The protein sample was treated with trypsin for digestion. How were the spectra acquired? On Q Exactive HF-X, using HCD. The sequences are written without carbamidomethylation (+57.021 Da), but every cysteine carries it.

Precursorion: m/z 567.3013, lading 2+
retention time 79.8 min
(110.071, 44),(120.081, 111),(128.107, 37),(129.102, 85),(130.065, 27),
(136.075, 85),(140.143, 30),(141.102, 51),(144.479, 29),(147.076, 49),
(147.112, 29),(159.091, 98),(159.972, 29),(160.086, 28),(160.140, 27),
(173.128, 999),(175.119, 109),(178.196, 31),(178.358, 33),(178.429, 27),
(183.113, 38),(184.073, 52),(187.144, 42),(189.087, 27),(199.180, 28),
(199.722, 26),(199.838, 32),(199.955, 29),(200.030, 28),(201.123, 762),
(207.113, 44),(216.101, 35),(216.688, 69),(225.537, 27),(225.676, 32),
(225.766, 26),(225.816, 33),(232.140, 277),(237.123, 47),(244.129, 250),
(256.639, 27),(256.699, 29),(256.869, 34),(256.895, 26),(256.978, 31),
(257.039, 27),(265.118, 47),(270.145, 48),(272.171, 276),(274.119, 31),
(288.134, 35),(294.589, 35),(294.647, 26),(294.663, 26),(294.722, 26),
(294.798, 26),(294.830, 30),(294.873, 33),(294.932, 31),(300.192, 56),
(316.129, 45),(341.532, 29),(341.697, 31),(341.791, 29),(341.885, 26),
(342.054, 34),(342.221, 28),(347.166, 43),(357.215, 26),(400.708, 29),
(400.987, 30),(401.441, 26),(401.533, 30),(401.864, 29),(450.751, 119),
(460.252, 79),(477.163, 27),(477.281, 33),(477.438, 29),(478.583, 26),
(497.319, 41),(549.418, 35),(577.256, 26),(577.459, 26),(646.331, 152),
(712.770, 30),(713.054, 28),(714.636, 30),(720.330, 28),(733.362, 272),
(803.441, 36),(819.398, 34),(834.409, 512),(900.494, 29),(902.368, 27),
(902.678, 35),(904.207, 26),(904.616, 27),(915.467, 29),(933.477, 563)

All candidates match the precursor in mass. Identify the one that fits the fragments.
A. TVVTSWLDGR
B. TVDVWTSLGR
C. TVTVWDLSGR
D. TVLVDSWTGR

TVVTSWLDGR, listed as A. Matching b and y ions: 10 for A, 4 for B, 5 for C and 4 for D.

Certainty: confident
Interpreted peaks:
159.091	imm(W)
173.128	a(2)
175.119	y(1)
183.113	b(2)-H2O
189.087	internal-TS
201.123	b(2)
232.140	y(2)
274.119	internal-SW
300.192	b(3)
347.166	y(3)
460.252	y(4)
646.331	y(5)
733.362	y(6)
834.409	y(7)
915.467	y(8)-H2O
933.477	y(8)